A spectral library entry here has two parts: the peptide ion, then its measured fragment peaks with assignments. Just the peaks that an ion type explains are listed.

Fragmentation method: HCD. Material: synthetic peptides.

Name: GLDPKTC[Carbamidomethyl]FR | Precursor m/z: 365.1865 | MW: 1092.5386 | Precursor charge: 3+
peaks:
112.087;4 imm(R-NH3)
120.081;28 imm(F)
143.118;94 a2
158.093;5 y1-NH3
171.113;18 b2
175.119;25 y1
226.155;20 int PK
229.119;4 int LD
258.145;4 a3
262.085;3 int TC[Carbamidomethyl]
305.161;5 y2-NH3
322.188;5 y2
347.179;3 y5-H2O 2+
347.667;5 y5-NH3 2+
356.183;10 y5 2+
395.705;14 y6-H2O 2+
404.710;44 y6 2+
482.217;14 y3
565.256;8 y4-H2O
566.245;6 y4-NH3
583.265;100 y4
693.355;4 y5-H2O
694.337;4 y5-NH3
711.360;44 y5
ID confidence: very strong

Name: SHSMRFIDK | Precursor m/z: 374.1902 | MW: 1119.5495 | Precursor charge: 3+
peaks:
110.071;85 imm(H)
120.081;14 imm(F)
129.102;88 y1-H2O
130.086;68 y1-NH3
147.113;44 y1
197.103;41 a2
207.088;14 b2-H2O
225.098;100 b2
262.139;26 y2
300.140;25 b5 2+
345.180;27 y8 3+
448.736;39 y7 2+
ID confidence: very strong